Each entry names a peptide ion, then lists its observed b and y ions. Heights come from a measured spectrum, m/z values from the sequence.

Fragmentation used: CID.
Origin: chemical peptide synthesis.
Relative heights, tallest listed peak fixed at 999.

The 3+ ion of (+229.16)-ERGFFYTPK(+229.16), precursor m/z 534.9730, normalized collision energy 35
237.168 170 y2++
258.161 40 b2++
286.671 30 b3++
287.692 30 y3++
359.213 30 b1
360.206 50 b4++
376.276 250 y1
433.740 120 b5++
473.328 999 y2
515.314 370 b2
544.803 160 y7++
565.795 270 b7++
574.376 140 y3
614.322 30 b8++
622.853 110 y8++
719.404 30 b4
737.440 90 y4
866.472 50 b5
884.508 10 y5
1029.536 40 b6
1031.576 10 y6
1088.598 20 y7
1130.583 50 b7

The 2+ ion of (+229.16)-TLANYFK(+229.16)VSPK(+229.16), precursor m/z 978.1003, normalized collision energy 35
331.218 130 b1
376.276 440 y1
444.302 210 b2
473.328 999 y2
508.847 50 y5++
515.339 210 b3
560.361 589 y3
582.381 50 y6++
629.382 320 b4
648.889 320 b7++
659.429 330 y4
663.913 110 y7++
698.424 250 b8++
720.934 140 y8++
741.940 340 b9++
756.453 100 y9++
790.466 80 b10++
792.445 410 b5
812.995 200 y10++
939.514 310 b6
1016.687 360 y5
1163.755 470 y6
1296.772 579 b7
1326.819 190 y7
1395.840 809 b8
1440.861 270 y8
1482.872 719 b9
1511.899 210 y9
1624.983 140 y10

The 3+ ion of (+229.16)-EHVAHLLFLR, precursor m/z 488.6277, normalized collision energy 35
175.119 50 y1
248.639 50 b2++
288.203 40 y2
298.174 160 b3++
331.223 50 y5++
333.692 160 b4++
359.213 100 b1
399.753 789 y6++
402.222 999 b5++
435.271 460 y3
458.764 539 b6++
496.272 260 b2
515.306 180 b7++
548.355 739 y4
553.335 50 y9++
588.840 140 b8++
595.340 220 b3
645.382 60 b9++
661.440 519 y5
666.377 509 b4
798.498 190 y6
803.436 20 b5
869.536 50 y7

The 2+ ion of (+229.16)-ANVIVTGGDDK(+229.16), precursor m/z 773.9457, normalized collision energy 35
301.207 170 b1
376.276 999 y1
415.250 400 b2
491.303 809 y2
514.319 699 b3
606.330 60 y3
627.403 889 b4
663.351 140 y4
720.373 519 y5
726.471 729 b5
821.420 839 y6
827.519 340 b6
884.540 100 b7
920.489 789 y7
941.562 60 b8
1033.573 649 y8
1056.589 719 b9
1132.641 130 y9
1171.616 679 b10
1246.684 190 y10

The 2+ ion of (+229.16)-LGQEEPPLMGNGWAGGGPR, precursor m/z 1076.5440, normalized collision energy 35
343.254 81 b1
400.276 64 b2
443.236 32 y5
514.273 32 y6
528.334 161 b3
657.377 419 b4
683.838 32 y14++
700.353 32 y7
757.374 81 y8
786.419 854 b5
871.417 48 y9
876.910 16 y17++
883.472 81 b6
905.420 16 y18++
928.438 226 y10
980.525 16 b7
1059.479 177 y11
1093.609 81 b8
1172.563 48 y12
1224.650 97 b9
1269.616 113 y13
1281.671 16 b10
1366.668 999 y14
1395.714 32 b11
1452.735 16 b12
1495.711 113 y15
1624.754 64 y16
1638.815 16 b13
1709.852 16 b14
1809.834 64 y18
1977.969 16 b18

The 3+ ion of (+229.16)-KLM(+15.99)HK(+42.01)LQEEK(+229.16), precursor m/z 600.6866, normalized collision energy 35
309.696 10 b3++
358.265 20 b1
376.276 390 y1
378.225 70 b4++
381.713 20 y4++
438.255 20 y5++
463.278 999 b5++
471.349 100 b2
505.318 370 y2
519.820 500 b6++
523.308 150 y6++
583.849 450 b7++
591.838 480 y7++
618.385 100 b3
634.361 370 y3
648.371 280 b8++
665.355 50 y8++
712.892 150 b9++
721.897 210 y9++
755.444 150 b4
762.419 490 y4
875.504 470 y5
925.549 20 b5
1038.633 10 b6
1045.609 100 y6
1182.668 10 y7